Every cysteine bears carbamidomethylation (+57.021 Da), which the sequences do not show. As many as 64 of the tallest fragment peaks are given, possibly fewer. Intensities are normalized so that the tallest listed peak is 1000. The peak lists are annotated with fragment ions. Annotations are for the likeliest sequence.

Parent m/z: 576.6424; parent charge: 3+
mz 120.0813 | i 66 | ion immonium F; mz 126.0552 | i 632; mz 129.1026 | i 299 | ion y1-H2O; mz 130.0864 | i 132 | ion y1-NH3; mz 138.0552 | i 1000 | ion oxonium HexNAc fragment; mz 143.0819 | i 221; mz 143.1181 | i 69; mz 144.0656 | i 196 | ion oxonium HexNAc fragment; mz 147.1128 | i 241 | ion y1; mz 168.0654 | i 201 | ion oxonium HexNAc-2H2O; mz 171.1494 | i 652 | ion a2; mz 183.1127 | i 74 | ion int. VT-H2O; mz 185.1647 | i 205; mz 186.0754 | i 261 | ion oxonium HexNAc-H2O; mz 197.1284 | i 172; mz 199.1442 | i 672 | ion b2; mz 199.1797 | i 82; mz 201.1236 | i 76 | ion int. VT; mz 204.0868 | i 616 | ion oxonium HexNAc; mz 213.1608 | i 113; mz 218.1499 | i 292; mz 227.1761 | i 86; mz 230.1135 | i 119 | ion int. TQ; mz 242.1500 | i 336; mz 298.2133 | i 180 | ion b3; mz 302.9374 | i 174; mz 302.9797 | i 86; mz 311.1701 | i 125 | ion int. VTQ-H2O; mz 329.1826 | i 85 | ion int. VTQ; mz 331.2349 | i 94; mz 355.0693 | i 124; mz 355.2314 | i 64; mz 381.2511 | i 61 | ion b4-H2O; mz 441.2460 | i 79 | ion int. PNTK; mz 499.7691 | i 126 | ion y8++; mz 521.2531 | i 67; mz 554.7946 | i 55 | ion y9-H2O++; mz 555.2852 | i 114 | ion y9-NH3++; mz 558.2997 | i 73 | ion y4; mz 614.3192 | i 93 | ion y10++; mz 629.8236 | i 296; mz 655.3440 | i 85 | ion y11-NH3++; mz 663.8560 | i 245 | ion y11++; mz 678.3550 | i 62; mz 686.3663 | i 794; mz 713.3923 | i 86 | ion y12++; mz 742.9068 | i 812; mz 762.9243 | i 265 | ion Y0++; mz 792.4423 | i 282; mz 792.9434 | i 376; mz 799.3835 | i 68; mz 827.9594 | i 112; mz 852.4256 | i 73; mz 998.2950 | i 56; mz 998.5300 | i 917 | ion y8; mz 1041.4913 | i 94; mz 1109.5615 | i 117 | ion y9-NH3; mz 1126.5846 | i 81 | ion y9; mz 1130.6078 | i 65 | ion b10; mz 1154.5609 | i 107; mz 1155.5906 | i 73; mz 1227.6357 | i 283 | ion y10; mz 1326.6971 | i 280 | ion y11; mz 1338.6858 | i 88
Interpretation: VVVTQPNTKYTFK, carrying O-linked sugar of composition HexNAc1 (+203.079 Da) at an undetermined site (probable, 90%)

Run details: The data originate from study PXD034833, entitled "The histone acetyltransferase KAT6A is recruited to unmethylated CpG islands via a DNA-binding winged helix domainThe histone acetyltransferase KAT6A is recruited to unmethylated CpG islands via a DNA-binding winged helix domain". Taxonomy: Homo sapiens. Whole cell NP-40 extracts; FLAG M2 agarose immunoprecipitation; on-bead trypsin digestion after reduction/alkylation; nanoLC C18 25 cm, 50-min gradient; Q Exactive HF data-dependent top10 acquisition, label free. Sample conditions: strain: HEK293; material: cells; extract: FLAG immunoprecipitation. Proteins were cut into peptides with trypsin. MS/MS on Q Exactive HF, fragmentation by HCD.